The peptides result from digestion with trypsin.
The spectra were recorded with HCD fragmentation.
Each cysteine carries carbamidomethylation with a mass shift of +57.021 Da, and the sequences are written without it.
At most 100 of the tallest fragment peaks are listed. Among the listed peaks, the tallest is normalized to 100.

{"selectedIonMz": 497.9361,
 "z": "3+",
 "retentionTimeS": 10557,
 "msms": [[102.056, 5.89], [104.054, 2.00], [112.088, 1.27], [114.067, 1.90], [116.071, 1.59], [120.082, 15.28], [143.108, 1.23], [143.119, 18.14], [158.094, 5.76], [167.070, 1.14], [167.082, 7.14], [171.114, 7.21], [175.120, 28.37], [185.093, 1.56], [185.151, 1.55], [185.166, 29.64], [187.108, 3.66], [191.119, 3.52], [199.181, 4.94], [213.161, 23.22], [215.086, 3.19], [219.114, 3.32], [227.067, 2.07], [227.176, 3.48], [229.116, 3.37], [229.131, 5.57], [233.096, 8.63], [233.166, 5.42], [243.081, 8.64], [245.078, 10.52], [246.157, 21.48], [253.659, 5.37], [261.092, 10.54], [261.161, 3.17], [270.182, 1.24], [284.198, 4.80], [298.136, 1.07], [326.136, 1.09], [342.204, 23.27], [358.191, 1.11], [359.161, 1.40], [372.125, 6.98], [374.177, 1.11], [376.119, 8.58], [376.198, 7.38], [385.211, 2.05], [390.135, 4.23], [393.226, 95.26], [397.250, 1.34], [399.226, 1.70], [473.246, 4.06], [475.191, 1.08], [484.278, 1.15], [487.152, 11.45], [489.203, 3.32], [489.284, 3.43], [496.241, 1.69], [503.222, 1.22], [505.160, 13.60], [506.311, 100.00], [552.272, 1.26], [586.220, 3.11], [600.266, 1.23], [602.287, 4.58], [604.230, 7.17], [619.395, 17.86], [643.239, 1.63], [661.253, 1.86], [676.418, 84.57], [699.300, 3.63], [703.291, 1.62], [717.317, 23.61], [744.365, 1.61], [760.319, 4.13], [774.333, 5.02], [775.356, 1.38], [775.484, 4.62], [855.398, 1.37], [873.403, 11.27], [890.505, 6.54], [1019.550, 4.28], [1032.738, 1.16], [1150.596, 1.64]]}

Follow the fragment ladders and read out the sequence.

Taking the precursor at m/z 497.9361 with its charge of 3+, we get a neutral mass of 1490.786 Da.

y ladder, read from the C-terminal end, beginning with water plus a proton (19.018):
y1 175.120: +156.102 = R
y2 246.157: +71.037 = A
y3 393.226: +147.069 = F
y4 506.311: +113.085 = L/I
y5 619.395: +113.084 = L/I
y6 676.418: +57.023 = G
y7 775.484: +99.066 = V
y8 890.505: +115.021 = D
y9 1019.550: +129.045 = E
y10 1150.596: +131.046 = M
What is left from the last y ion to MH+: 341.20 = a gap that this step does not resolve

From a start of one proton (1.007), the b ions read from the N-terminal end:
b2 213.161: +212.154 = maybe L/I + V; order not shown
b3 342.204: +129.043 = E
b4 473.246: +131.042 = M
b5 602.287: +129.041 = E
b6 717.317: +115.030 = D
b ion 873.403: +156.086 = maybe R, or G + V; order not shown

Result: {212.154}EMEDVGLLFAR, incomplete where a mass is shown. Any L could be I.

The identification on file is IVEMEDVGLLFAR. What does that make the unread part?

The gap of 212.154 is IV, calculated 212.152.
The peptide's calculated mass is 1490.780 Da.

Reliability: very strong
Peaks accounted for: 175.12 is y1, 246.16 is y2, 393.23 is y3, 506.31 is y4, 253.66 is y4^2+, 619.40 is y5, 676.42 is y6, 775.48 is y7, 890.51 is y8, 1019.55 is y9, 1150.60 is y10, 213.16 is b2, 342.20 is b3, 473.25 is b4, 602.29 is b5, 717.32 is b6, 873.40 is b8, 158.09 is y1-NH3, 229.13 is y2-NH3, 376.20 is y3-NH3, 489.28 is y4-NH3, 699.30 is b6-H2O, 855.40 is b8-H2O, 185.17 is a2, 143.12 is int GL-CO, 171.11 is int GL, 191.12 is int FA-CO, 199.18 is int LL-CO, 219.11 is int FA, 227.07 is int ED-H2O, 227.18 is int LL, 233.10 is int EM-CO, 233.17 is int LF-CO, 243.08 is int EM-H2O, 245.08 is int ED, 261.09 is int EM, 261.16 is int LF, 270.18 is int VGL, 284.20 is int GLL, 372.13 is int EME-H2O, 376.12 is int MED, 385.21 is int DVGL, 390.14 is int EME, 475.19 is int MEDV, 489.20 is int VEME, 505.16 is int EMED, 102.06 is immonium E, 104.05 is immonium M, 112.09 is immonium R-NH3, 120.08 is immonium F